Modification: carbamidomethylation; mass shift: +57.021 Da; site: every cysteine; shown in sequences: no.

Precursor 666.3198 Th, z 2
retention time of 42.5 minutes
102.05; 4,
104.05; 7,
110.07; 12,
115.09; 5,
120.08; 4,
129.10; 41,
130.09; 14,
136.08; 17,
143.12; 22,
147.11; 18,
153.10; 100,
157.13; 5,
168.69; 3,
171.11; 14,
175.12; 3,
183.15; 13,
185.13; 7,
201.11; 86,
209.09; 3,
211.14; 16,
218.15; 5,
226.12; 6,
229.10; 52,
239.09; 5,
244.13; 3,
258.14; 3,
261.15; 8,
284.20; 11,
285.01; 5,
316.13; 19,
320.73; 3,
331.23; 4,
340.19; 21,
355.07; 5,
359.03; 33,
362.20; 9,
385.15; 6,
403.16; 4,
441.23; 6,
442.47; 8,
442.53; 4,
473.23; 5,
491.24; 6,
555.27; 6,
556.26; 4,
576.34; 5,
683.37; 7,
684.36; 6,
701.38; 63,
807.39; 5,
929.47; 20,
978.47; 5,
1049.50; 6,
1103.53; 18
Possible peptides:
1. PMSSPMPLETNK 0.99
PTMs: none
Chemical formula: C56H94N14O19S2
Calculated mass: 1330.6261 Da
Mass error: -0.8 ppm
Share of listed intensity explained: 58%
Cleavages seen: 8 of 11
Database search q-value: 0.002
Source protein: Translation initiation factor IF-2 (infB, A0AA87TFZ0)
Position in protein: 248-259
Precursor neutral mass: 1330.625 Da
Order not fixed by the main ion series: P1-M2, P5-M6, P7-L8
Ions assigned: a2 at 201.11, y6 at 701.38, b2 at 229.10, y1-H2O at 129.10, int(PLE) at 340.19, y8 at 929.47, b3 at 316.13, y1 at 147.11, y10 at 1103.53, int(PL) at 211.14, y1-NH3 at 130.09, int(PL-CO) at 183.15, y3 at 362.20, y2 at 261.15, immonium M at 104.05, y6-H2O at 683.37, b4-H2O at 385.15, y4 at 491.24, int(PLET) at 441.23, y4-H2O at 473.23, b4 at 403.16, immonium E at 102.05, y2-NH3 at 244.13

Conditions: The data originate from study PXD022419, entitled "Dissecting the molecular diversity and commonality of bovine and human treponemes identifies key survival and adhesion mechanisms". Conditions of this sample: material: cell pellet. The protease used was trypsin. Acquisition instrument: Q Exactive.